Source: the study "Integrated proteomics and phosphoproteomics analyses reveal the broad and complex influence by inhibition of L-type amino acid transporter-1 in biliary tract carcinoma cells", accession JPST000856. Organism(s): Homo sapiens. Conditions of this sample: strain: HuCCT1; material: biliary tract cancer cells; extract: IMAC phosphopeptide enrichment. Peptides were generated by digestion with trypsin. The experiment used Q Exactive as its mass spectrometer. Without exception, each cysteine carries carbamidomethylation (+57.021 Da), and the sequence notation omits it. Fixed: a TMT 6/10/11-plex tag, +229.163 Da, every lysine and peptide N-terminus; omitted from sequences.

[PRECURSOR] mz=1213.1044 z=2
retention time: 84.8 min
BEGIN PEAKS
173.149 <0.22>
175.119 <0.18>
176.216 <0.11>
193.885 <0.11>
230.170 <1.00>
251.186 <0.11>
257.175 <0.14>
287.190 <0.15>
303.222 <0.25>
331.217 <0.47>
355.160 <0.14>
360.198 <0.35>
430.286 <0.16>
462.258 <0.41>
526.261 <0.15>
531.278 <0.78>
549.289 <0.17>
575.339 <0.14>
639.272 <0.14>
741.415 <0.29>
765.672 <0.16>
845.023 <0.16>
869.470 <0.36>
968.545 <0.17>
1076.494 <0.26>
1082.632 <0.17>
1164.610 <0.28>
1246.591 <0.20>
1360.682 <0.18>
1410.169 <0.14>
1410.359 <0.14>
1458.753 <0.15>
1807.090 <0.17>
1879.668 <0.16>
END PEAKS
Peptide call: TMS[Phospho]PIQVLAVTGSASSPEQGR (99%)
Modifications: phosphorylation on S3 | Error: +0.8 ppm | Matched intensity: 61% | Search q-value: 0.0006 | Source protein: Filamin A-interacting protein 1-like (FILIP1L, Q4L180) | Species: Homo sapiens | Neutral mass: 2424.194 Da | Order not fixed by the main ion series: S3-Q6, V7-L8, A9-V10, T11-E18, Q19-G20
Ion assignments:
BEGIN PEAKS
173.149 <0.22> "?"
175.119 <0.18> "y(1)"
176.216 <0.11> "?"
193.885 <0.11> "?"
230.170 <1.00> "tag ion"
251.186 <0.11> "?"
257.175 <0.14> "?"
287.190 <0.15> "?"
303.222 <0.25> "a(1)"
331.217 <0.47> "b(1)"
355.160 <0.14> "internal PEQ"
360.198 <0.35> "y(3)"
430.286 <0.16> "?"
462.258 <0.41> "b(2)"
526.261 <0.15> "?"
531.278 <0.78> "b(3)-H3PO4"
549.289 <0.17> "?"
575.339 <0.14> "?"
639.272 <0.14> "?"
741.415 <0.29> "b(5)-H3PO4"
765.672 <0.16> "?"
845.023 <0.16> "?"
869.470 <0.36> "b(6)-H3PO4"
968.545 <0.17> "b(7)-H3PO4"
1076.494 <0.26> "y(11)"
1082.632 <0.17> "?"
1164.610 <0.28> "?"
1246.591 <0.20> "y(13)"
1360.682 <0.18> "?"
1410.169 <0.14> "?"
1410.359 <0.14> "?"
1458.753 <0.15> "y(15)"
1807.090 <0.17> "?"
1879.668 <0.16> "?"
END PEAKS